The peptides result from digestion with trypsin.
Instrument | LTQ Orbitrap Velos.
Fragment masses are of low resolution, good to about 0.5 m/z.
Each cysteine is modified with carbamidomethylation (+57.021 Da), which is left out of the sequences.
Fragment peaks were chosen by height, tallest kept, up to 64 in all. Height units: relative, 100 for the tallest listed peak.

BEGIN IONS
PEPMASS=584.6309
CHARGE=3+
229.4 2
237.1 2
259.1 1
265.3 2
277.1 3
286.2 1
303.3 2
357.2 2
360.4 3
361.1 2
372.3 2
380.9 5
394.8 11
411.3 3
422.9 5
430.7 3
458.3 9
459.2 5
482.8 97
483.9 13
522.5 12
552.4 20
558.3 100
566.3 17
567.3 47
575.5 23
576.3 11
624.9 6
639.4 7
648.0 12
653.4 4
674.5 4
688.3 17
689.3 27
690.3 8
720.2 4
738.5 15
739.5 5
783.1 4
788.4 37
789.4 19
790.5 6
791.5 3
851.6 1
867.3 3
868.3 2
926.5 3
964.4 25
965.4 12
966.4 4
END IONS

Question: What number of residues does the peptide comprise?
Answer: A total of 15 residues.

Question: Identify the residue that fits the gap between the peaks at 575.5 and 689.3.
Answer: The gap amounts to 113.8; the matching residue is asparagine (N) at residue mass 114.0.

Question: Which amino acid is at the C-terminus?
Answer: R (arginine).

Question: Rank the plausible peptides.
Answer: KIYVANVPFDM(+15.99)PADR, very strong

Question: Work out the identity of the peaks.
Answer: 303.3 y(5)++ | 394.8 b(7)++ | 458.3 y(4) | 482.8 y(8)++ | 558.3 b(5)-NH3 | 575.5 b(5) | 576.3 b(5) isotope | 624.9 y(11)++ | 648.0 b(11)++ | 674.5 y(12)++ | 689.3 b(6) | 690.3 b(6) isotope | 720.2 y(6) | 788.4 b(7) | 867.3 y(7) | 868.3 y(7) isotope | 964.4 y(8) | 965.4 y(8) isotope

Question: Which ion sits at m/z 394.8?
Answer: mz=394.8; ion=b(7)++; description=the first 7 residues (KIYVANV), charge 2+

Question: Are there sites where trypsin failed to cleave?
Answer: It contains 1, located after K1.

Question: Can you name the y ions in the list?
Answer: y4, y5, y6, y7, y8, y11 and y12.

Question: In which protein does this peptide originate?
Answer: UBP1-associated protein 2C (UBA2C, Q9LKA4), residues 168 to 182.